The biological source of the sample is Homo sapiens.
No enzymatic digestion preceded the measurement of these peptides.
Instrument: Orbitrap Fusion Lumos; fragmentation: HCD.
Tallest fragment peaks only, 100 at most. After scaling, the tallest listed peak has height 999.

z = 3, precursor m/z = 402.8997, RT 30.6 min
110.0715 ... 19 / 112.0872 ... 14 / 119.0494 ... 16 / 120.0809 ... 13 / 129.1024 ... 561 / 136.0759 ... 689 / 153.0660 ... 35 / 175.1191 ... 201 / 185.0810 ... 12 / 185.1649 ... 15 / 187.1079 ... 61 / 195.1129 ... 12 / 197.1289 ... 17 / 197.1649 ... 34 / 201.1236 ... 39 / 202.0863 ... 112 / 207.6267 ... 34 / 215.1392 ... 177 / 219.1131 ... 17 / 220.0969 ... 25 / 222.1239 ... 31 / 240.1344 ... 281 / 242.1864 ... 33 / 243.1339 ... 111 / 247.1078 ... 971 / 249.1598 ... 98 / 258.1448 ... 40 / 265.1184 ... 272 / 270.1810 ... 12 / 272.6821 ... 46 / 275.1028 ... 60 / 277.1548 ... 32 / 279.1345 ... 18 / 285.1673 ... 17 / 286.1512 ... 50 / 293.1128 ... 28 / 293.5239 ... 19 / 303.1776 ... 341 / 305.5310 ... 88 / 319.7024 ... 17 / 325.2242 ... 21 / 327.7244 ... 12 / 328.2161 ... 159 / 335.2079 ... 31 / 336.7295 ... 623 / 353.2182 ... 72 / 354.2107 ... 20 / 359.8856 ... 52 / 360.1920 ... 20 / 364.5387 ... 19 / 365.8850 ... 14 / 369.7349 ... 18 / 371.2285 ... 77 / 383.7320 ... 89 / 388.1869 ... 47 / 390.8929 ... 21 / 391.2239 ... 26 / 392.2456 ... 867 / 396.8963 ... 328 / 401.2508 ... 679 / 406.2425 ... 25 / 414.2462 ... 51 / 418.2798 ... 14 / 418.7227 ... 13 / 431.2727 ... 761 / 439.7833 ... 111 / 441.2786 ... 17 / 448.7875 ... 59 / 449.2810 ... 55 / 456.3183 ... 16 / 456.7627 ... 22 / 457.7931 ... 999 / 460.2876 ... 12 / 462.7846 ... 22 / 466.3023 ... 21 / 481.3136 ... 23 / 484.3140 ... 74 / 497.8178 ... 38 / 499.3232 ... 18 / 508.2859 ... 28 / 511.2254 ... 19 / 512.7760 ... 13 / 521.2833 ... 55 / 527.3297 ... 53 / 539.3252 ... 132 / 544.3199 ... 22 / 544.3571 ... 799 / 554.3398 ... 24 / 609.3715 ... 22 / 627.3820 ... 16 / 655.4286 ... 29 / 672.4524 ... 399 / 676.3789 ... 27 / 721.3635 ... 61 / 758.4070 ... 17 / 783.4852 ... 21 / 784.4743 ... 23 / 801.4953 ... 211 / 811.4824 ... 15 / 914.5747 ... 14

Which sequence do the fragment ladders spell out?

Precursor at m/z 402.8997 and 3+, hence neutral mass 1205.677 Da.

y series, C-terminal residue first, counted from water plus a proton (19.018):
y1 175.1191: +156.1013 = R
y2 303.1776: +128.0585 = Q
y3 431.2727: +128.0951 = K
y4 544.3571: +113.0844 = L/I
y5 672.4524: +128.0953 = K
y6 801.4953: +129.0429 = E
y7 914.5747: +113.0794 = L/I
Last y -> MH+ (whole peptide): 292.11 = possibly E + Y (order not shown)

Partial sequence: (292.11 Da)LEKLKQR. L stands for leucine or isoleucine, which have the same mass.

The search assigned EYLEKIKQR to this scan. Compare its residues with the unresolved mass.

292.11 = EY (calculated 292.106)
Whole peptide: calculated 1205.677 Da, measured 1205.677.

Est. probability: 99%
Fragment matches: 112.0872: R-NH3 immonium, 136.0759: Y immonium, 175.1191: y1, 207.6267: y3-NH3++, 215.1392: internal LE-CO, 240.1344: internal EK-H2O, 242.1864: internal KI, 243.1339: internal LE, 249.1598: internal YL-CO, 258.1448: internal EK, 265.1184: a2, 272.6821: y4++, 275.1028: b2-H2O, 277.1548: internal YL, 285.1673: y2-H2O, 286.1512: y2-NH3, 293.1128: b2, 303.1776: y2, 305.5310: y7+++, 328.2161: y5-NH3++, 336.7295: y5++, 353.2182: internal LEK-H2O, 359.8856: y8+++, 371.2285: internal LEK, 388.1869: b3-H2O, 392.2456: y6-H2O++, 396.8963: precursor-H2O+++, 401.2508: y6++, 414.2462: y3-NH3, 431.2727: y3, 448.7875: y7-H2O++, 449.2810: y7-NH3++, 457.7931: y7++, 484.3140: internal LEKI, 499.3232: internal EKIK, 527.3297: y4-NH3, 539.3252: y8++, 544.3571: y4, 655.4286: y5-NH3, 672.4524: y5, 758.4070: b6-H2O, 783.4852: y6-H2O, 784.4743: y6-NH3, 801.4953: y6, 914.5747: y7